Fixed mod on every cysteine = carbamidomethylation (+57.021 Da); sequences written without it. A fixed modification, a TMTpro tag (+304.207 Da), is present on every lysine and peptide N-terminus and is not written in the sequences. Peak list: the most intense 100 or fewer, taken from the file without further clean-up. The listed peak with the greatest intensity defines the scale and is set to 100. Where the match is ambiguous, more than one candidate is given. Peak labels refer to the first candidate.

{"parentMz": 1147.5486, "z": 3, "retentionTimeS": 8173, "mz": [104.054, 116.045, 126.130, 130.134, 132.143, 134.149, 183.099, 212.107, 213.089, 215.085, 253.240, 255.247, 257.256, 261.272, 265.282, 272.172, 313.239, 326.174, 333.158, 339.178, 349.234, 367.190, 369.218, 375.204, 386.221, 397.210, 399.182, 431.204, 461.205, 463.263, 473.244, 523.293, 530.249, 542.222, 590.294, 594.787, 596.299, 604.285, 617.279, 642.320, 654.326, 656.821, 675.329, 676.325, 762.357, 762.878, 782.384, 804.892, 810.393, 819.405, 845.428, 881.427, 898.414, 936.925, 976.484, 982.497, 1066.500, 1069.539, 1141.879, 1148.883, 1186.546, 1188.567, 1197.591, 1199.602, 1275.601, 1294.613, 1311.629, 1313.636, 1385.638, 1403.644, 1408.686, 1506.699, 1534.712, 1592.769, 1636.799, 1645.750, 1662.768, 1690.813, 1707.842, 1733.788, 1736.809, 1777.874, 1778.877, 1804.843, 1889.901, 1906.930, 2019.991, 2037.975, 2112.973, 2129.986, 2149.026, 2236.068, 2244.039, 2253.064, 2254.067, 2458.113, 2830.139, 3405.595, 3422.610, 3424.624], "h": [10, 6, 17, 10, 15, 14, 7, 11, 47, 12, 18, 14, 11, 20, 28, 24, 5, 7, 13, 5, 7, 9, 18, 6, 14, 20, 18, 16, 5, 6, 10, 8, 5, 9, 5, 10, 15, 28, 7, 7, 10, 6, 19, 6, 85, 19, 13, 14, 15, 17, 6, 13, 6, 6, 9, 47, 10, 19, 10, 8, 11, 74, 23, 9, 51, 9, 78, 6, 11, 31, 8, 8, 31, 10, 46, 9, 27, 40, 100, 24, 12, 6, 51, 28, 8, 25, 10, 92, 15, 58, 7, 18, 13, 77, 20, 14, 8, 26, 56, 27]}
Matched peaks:
  104.054 imm(M)
  126.130 tag reporter
  130.134 tag reporter
  132.143 tag reporter
  134.149 tag reporter
  213.089 internal PD
  272.172 y2
  386.221 y3
  397.210 internal PDLA
  473.244 y4
  523.293 b2
  594.787 y11^2+
  596.299 internal PDLAAQ
  604.285 y5
  654.326 b3
  675.329 y6
  762.357 y7
  782.384 b4
  976.484 y9
  982.497 b6
  1069.539 b7
  1141.879 precursor-NH3^3+
  1186.546 y22^2+
  1188.567 y11
  1197.591 b8
  1275.601 y12
  1294.613 b9-NH3
  1311.629 b9
  1385.638 y13-H2O
  1403.644 y13
  1408.686 b10
  1506.699 b11-NH3
  1534.712 y14
  1636.799 b12
  1645.750 y15-NH3
  1662.768 y15
  1690.813 b13-NH3
  1707.842 b13
  1733.788 y16
  1778.877 b14
  1804.843 y17
  1889.901 b15-NH3
  1906.930 b15
  2019.991 b16-H2O
  2037.975 b16
  2112.973 y20-NH3
  2129.986 y20
  2149.026 b17-NH3
  2236.068 b18-NH3
  2244.039 y21
  2253.064 b18
  2254.067 b18 isotope
Proposed peptides:
- SMMQSLSQNPDLAAQMQSPDTLSAMSNPR, probability 99%
Modified residues: only the fixed ones
Molecular formula: C134[13C]7H235N39[15N]2O50S4
Mass error: +2.2 ppm
Explained intensity: 72%
From protein: Ubiquilin-1 (I79_020705, G3IAS6)
Location: 9-37
Taxon: Cricetulus griseus
Stretches of unproven order: S1-M2, S5-L6, D11-L12, P19-D20, T21-L22, P28-R29

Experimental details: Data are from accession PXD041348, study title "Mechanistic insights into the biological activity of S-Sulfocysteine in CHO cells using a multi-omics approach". Sample from Cricetulus griseus. The sample: run type: fraction series; strain: CHO-K1 GS; material: cells; extract: tryptic peptides, high pH reversed-phase fraction; fraction: fraction 3. Protein digestion was performed with trypsin. Recorded on timsTOF Pro.